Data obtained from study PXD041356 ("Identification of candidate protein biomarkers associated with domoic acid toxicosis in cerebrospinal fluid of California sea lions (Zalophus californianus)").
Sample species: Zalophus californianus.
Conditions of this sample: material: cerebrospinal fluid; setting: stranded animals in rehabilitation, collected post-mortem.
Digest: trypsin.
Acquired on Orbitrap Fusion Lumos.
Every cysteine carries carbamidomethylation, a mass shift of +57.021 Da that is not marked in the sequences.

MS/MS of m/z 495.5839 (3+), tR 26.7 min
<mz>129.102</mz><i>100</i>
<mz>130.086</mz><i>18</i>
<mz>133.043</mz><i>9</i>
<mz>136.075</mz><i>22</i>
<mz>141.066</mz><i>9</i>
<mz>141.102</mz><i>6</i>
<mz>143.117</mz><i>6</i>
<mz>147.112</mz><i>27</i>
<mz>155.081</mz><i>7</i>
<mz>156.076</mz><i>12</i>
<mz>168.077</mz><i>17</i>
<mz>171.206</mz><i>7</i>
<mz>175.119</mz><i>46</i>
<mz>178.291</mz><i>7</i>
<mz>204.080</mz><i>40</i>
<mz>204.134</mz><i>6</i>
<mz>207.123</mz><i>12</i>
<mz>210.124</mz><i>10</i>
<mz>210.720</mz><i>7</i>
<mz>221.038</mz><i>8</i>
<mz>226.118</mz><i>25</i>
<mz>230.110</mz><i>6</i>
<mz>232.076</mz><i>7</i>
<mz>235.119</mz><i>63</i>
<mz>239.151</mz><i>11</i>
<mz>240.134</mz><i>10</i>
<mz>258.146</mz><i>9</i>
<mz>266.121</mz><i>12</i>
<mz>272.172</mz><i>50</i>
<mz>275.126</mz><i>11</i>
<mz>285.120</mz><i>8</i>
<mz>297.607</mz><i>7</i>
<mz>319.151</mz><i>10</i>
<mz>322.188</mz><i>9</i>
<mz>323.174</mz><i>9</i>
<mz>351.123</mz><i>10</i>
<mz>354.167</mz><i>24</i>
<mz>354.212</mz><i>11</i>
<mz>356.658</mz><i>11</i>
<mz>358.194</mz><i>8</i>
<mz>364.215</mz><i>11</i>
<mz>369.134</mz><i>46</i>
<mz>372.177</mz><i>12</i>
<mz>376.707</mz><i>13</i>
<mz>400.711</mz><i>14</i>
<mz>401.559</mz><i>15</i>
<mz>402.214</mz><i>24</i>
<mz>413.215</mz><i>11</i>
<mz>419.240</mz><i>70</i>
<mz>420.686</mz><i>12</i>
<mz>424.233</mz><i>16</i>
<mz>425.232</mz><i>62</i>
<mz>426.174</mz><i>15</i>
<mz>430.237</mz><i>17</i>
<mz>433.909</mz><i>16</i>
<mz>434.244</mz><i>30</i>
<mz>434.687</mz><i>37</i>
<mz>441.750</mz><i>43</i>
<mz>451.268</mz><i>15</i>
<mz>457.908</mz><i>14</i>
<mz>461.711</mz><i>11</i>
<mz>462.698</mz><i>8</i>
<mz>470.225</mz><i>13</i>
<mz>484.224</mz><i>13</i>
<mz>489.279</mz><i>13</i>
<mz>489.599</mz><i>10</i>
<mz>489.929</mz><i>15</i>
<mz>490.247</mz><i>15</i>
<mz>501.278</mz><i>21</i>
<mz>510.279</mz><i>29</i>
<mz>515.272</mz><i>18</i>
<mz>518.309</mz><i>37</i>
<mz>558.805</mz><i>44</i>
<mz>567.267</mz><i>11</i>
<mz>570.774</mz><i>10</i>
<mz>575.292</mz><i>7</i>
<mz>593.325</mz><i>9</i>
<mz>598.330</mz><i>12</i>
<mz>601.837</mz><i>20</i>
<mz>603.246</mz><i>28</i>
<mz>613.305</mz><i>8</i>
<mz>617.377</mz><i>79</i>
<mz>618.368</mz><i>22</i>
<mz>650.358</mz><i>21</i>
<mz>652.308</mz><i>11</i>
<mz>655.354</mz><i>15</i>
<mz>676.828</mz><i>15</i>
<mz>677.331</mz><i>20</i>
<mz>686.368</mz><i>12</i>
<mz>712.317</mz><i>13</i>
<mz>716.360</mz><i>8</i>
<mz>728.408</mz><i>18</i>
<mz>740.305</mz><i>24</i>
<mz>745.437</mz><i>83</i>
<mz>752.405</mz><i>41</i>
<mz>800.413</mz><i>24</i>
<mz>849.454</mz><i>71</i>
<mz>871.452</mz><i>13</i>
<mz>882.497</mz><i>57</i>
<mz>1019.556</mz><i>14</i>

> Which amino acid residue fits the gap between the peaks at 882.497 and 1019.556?
The peaks are 137.059 apart, matching histidine (H) with residue mass 137.059.

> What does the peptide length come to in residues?
Its length is 12 residues.

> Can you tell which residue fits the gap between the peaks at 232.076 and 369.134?
The peaks are 137.058 apart, matching histidine (H) with residue mass 137.059.

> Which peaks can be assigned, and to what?
y1 +R = 175.119; y2 +F = 322.188; y3 +P = 419.240; y3²⁺ = 210.124; y4 +V = 518.309; y5 +V = 617.377; y6 +Q = 745.437; y7 +H = 882.497; y7²⁺ = 441.750; y8 +H = 1019.556; y8²⁺ = 510.279; y9²⁺ +P = 558.805; b2 +CA = 232.076; b3 +H = 369.134; b5 +PH = 603.246; b6 +H = 740.305; b7²⁺ +Q = 434.687; b8²⁺ +V = 484.224; y3-NH3 = 402.214; y4-NH3 = 501.278; y6-NH3 = 728.408; b3-H2O = 351.123; b7-NH3²⁺ = 426.174; a1 = 133.043; a2 = 204.080; int HPH = 372.177

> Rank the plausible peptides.
#1 CAHPHHQVVPFR: secure, 99%

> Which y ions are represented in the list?
y1, y2, y3, y4, y5, y6, y7, y8 and y9.

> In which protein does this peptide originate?
Amyloid beta precursor like protein 1 (APLP1, A0A6J2EXH3), residues 128 to 139.

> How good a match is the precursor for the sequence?
From the calculated m/z, 495.5825, an error of +2.9 ppm follows.

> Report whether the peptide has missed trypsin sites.
Zero missed sites.